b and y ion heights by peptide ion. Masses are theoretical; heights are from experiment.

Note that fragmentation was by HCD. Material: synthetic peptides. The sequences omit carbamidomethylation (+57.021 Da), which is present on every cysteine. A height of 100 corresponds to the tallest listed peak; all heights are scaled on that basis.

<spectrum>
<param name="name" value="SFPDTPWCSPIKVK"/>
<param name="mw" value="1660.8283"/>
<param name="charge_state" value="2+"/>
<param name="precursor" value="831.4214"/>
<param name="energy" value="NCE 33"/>
<masses>147.113 235.108 246.181 374.276 509.281 548.235 557.807 584.413 608.331 665.845 671.445 714.371 787.905 831.476 1017.555 1114.608 1215.655 1330.682 1427.735</masses>
<heights>14 12 19 14 2 3 38 19 33 2 17 92 6 72 17 100 18 12 22</heights>
<assignment>"y1" "b2" "y2" "y3" "y8^2" "b5" "y9^2" "y5" "y10^2" "y11^2" "y6" "y12^2" "y13^2" "y7" "y8" "y9" "y10" "y11" "y12"</assignment>
</spectrum>

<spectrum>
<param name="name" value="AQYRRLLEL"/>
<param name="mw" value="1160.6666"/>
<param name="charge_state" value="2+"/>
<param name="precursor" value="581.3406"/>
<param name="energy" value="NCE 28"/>
<masses>132.102 200.103 261.145 338.188 394.730 451.272 481.793 515.793 643.414</masses>
<heights>12 31 19 12 6 19 12 100 12</heights>
<assignment>"y1" "b2" "y2" "b5^2" "b6^2" "b7^2" "y7^2" "b8^2" "y5"</assignment>
</spectrum>

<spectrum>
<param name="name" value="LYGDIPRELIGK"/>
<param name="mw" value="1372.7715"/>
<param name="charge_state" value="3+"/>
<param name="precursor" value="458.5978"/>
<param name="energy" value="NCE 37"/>
<masses>147.113 204.134 277.155 317.218 406.753 430.302 463.295 520.809 549.319 559.345 630.851 715.446 812.499 925.583 944.484 1040.610 1057.568 1097.631</masses>
<heights>34 100 5 14 24 4 23 3 19 2 7 4 77 11 16 5 6 13</heights>
<assignment>"y1" "y2" "b2" "y3" "y7^2" "y4" "y8^2" "y9^2" "y10^2" "y5" "y11^2" "y6" "y7" "y8" "b8" "y9" "b9" "y10"</assignment>
</spectrum>

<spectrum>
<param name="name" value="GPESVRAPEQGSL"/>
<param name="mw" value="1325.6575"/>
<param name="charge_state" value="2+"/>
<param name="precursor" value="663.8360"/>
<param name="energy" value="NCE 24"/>
<masses>132.102 155.081 219.134 276.155 284.124 371.156 404.214 462.233 470.225 526.262 533.257 554.773 586.799 598.289 626.326 630.309 635.325 697.363 701.346 794.416 857.448 923.458 956.516 1043.548 1051.517 1108.538 1172.591 1195.570</masses>
<heights>25 30 48 31 39 18 32 6 22 45 3 48 3 100 53 58 11 75 35 7 69 47 19 35 53 31 12 8</heights>
<assignment>"y1" "b2" "y2" "y3" "b3" "b4" "y4" "b9^2" "b5" "b10^2" "y5" "b11^2" "y11^2" "b12^2" "b6" "y6" "y12^2" "b7" "y7" "b8" "y8" "b9" "y9" "y10" "b10" "b11" "y11" "b12"</assignment>
</spectrum>

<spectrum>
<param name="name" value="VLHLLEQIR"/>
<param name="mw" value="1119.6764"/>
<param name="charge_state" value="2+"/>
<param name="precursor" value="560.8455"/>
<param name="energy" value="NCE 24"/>
<masses>175.119 213.160 288.203 350.219 416.262 454.769 463.303 511.311 545.304 576.387 658.388 705.429 771.472 908.531 946.572</masses>
<heights>3 3 1 23 4 100 10 13 11 7 23 2 27 11 2</heights>
<assignment>"y1" "b2" "y2" "b3" "y3" "y7^2" "b4" "y8^2" "y4" "b5" "y5" "b6" "y6" "y7" "b8"</assignment>
</spectrum>

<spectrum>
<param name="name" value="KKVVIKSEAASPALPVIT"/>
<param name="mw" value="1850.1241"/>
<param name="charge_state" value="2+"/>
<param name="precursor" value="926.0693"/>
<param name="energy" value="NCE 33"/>
<masses>120.066 233.150 257.197 356.266 429.271 455.334 527.835 542.355 568.418 571.351 619.877 655.396 696.513 710.445 711.938 760.464 809.998 866.540 912.588 983.625 1054.662 1141.694 1238.747 1309.784 1422.868</masses>
<heights>2 59 13 14 100 16 3 7 39 18 21 65 11 6 73 44 24 12 10 12 24 36 4 14 53</heights>
<assignment>"y1" "y2" "b2" "b3" "y4" "b4" "b10^2" "y5" "b5" "b11^2" "b12^2" "b13^2" "b6" "y7" "b14^2" "b15^2" "b16^2" "b17^2" "b8" "b9" "b10" "b11" "b12" "b13" "b14"</assignment>
</spectrum>

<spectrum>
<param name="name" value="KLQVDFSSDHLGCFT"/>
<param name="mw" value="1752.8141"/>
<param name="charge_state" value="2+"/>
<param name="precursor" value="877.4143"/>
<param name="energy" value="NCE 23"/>
<masses>120.066 242.186 267.134 370.245 427.165 469.313 484.186 579.283 584.340 597.270 635.825 664.336 731.409 734.329 744.351 756.825 813.367 817.885 849.356 936.388 1020.500 1023.420 1157.559 1170.488 1270.643 1285.515 1327.664 1384.584</masses>
<heights>2 7 9 13 7 15 7 16 29 10 19 12 11 13 64 6 9 100 6 7 8 16 14 20 12 14 3 9</heights>
<assignment>"y1" "b2" "y2" "b3" "y3" "b4" "y4" "b10^2" "b5" "y5" "b11^2" "b12^2" "b6" "y6" "b13^2" "y13^2" "y14^2" "b14^2" "y7" "y8" "b9" "y9" "b10" "y10" "b11" "y11" "b12" "y12"</assignment>
</spectrum>